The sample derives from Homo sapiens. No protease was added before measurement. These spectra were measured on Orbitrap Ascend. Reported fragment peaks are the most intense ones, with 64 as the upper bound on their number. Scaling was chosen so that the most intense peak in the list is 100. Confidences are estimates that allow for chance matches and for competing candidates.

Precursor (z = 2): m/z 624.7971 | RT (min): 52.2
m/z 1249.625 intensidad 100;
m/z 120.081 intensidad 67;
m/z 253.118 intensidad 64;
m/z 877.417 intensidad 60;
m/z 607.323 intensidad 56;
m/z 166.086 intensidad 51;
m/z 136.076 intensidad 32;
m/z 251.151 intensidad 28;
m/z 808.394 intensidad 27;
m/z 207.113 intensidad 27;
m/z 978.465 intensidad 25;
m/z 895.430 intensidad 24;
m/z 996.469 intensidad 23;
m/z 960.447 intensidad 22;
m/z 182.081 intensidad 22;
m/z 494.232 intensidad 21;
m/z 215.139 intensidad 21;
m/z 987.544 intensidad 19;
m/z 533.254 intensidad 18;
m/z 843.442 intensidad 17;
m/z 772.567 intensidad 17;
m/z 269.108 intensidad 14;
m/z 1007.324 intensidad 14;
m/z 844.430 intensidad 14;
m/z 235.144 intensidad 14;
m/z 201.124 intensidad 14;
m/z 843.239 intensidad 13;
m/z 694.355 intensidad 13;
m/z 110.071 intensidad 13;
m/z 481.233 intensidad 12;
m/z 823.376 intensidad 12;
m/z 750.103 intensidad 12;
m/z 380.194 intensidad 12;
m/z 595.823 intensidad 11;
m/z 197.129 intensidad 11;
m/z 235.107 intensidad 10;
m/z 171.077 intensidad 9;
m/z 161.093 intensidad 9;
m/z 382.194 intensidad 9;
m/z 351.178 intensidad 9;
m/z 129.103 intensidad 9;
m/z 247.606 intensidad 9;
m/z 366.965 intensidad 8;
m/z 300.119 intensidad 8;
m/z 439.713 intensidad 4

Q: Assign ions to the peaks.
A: 166.086: y1 +F | 253.118: y2 +S | 251.151: b2 +LH | 380.194: b3 +E | 494.232: b4 +N | 607.323: b5 +I | 694.355: b6 +S | 808.394: b7 +N | 895.430: b8 +S | 996.469: b9 +T | 235.107: y2-18 | 877.417: b8-18 | 978.465: b9-18 | 533.254: b10-18^2+ | 201.124: int(IS) | 110.071: immonium H | 120.081: immonium F

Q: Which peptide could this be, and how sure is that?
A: LHENISNSTSF 0.99

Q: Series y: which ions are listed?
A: y1 and y2.

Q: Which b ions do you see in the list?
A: b2, b3, b4, b5, b6, b7, b8 and b9.

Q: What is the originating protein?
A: Angiogenic factor with G patch and FHA domains 1 (AGGF1, Q8N302), residues 346 to 356.